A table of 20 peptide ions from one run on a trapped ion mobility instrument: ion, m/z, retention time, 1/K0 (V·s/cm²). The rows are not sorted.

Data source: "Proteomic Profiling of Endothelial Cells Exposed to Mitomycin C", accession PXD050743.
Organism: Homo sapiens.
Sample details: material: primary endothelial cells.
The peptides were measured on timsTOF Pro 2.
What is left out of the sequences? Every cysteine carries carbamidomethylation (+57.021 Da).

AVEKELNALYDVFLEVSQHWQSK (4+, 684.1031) RT 62.1 min; 1/K0 = 0.891
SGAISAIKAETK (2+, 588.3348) RT 11.6 min; 1/K0 = 0.950
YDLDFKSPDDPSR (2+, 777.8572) RT 18.4 min; 1/K0 = 1.014
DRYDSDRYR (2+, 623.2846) RT 6.5 min; 1/K0 = 0.925
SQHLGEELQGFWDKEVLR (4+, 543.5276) RT 45.2 min; 1/K0 = 0.829
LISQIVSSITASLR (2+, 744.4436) RT 59.9 min; 1/K0 = 1.092
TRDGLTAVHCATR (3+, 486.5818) RT 8.4 min; 1/K0 = 0.835
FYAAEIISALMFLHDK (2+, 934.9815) RT 62.6 min; 1/K0 = 1.263
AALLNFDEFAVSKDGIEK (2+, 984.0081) RT 48.8 min; 1/K0 = 1.207
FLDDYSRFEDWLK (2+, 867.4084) RT 52.9 min; 1/K0 = 1.165
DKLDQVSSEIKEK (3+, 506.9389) RT 14.6 min; 1/K0 = 0.807
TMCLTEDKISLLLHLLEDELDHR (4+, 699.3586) RT 62.2 min; 1/K0 = 0.901
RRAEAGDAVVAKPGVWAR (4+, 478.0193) RT 14.3 min; 1/K0 = 0.859
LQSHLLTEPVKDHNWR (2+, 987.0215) RT 18.6 min; 1/K0 = 1.226
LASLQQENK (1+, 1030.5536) RT 45.8 min; 1/K0 = 1.279
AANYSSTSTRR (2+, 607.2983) RT 5.7 min; 1/K0 = 0.933
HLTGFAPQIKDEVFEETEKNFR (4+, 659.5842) RT 40.3 min; 1/K0 = 0.936
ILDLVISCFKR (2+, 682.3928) RT 45.2 min; 1/K0 = 1.020
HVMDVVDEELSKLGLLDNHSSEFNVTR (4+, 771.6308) RT 58.5 min; 1/K0 = 0.986
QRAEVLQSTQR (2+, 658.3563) RT 7.9 min; 1/K0 = 0.951